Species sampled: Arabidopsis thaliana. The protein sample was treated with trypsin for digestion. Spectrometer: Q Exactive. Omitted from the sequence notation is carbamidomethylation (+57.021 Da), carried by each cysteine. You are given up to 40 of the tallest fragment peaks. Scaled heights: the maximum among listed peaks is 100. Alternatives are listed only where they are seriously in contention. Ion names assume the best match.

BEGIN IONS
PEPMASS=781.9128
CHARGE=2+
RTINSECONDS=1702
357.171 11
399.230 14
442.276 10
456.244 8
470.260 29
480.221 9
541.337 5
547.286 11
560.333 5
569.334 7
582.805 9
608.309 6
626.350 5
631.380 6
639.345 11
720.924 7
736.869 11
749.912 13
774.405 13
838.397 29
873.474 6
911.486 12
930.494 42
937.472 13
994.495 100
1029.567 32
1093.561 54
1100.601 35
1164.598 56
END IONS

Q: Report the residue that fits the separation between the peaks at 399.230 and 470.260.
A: A gap of 71.030 fits alanine (A), residue mass 71.037.

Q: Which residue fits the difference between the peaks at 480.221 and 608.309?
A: The spacing comes out at 128.088. That corresponds to lysine (K), residue mass 128.095.

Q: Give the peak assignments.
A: y4 480.221, y5 +K 608.309, y7 +TE 838.397, y8 +V 937.472, y9 +G 994.495, y10 +V 1093.561, y10(2+) 547.286, y11 +A 1164.598, y11(2+) 582.805, y12(2+) +L 639.345, b4 399.230, b5 +A 470.260, b6 +V 569.334, b7 +G 626.350, y7-CH4SO 774.405, y8-CH4SO 873.474, y9-CH4SO 930.494, y10-CH4SO 1029.567, y11-CH4SO 1100.601, a6 541.337, prec-CH4SO(2+) 749.912

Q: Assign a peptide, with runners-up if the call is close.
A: GDILAVGVTEKDM[Oxidation]AK, probability 0.99

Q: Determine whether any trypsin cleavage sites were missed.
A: n = 1; after K11.